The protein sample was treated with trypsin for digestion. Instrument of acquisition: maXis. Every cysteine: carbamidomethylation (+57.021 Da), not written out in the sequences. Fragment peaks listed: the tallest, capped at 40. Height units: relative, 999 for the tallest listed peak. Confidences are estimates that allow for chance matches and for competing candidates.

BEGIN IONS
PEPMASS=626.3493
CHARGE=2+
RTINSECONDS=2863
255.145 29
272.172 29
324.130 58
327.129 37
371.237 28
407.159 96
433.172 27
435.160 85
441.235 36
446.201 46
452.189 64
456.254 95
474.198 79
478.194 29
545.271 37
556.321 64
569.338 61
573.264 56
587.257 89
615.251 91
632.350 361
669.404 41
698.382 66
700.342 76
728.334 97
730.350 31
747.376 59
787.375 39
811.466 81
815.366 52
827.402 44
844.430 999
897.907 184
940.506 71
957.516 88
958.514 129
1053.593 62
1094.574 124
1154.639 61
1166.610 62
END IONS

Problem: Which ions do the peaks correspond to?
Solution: [(272.172, "y2"), (456.254, "y4"), (569.338, "y5"), (698.382, "y6"), (811.466, "y7"), (940.506, "y8"), (1053.593, "y9"), (1154.639, "y10"), (441.235, "b4"), (255.145, "y2-NH3")]

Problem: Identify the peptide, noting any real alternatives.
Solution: PTLEIEIPSPR
How sure: 99%

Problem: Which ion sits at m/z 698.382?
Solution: The ion at m/z 698.382 is y6, corresponding to the last 6 residues (EIPSPR), charge 1+.